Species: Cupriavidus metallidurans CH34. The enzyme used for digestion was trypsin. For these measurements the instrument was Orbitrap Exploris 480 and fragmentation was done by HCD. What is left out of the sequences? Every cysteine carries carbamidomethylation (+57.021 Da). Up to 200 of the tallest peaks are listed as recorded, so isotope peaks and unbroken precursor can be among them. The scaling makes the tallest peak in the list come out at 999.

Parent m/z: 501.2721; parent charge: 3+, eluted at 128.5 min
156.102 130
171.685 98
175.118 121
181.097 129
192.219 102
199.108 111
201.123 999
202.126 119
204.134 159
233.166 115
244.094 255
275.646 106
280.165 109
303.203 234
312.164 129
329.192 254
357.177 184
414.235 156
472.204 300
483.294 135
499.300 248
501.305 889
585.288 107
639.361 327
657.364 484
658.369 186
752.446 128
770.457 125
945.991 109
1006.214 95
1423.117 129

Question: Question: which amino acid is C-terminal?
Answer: Arginine, i.e. R.

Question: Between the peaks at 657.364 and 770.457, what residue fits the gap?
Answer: Gap: 113.093 | Match: leucine or isoleucine (L/I) | Residue mass: 113.084

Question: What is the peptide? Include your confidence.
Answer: DIQDIFLGTGLGPR 99%

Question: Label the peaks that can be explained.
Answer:
- 175.118: y1+ +R
- 329.192: y3+ +GP
- 499.300: y5+ +GL
- 657.364: y7+ +GT
- 770.457: y8+ +L
- 357.177: b3+ +DIQ
- 472.204: b4+ +D
- 585.288: b5+ +I
- 312.164: y3-NH3+
- 639.361: y7-H2O+
- 752.446: y8-H2O+
- 201.123: a2+
- 244.094: internal-QD
- 202.126: a2+ isotope
- 658.369: y7+ isotope

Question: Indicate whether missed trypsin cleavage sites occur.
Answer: None.

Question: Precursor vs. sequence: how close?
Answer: The m/z calculates to 501.2718, so the error is +0.6 ppm.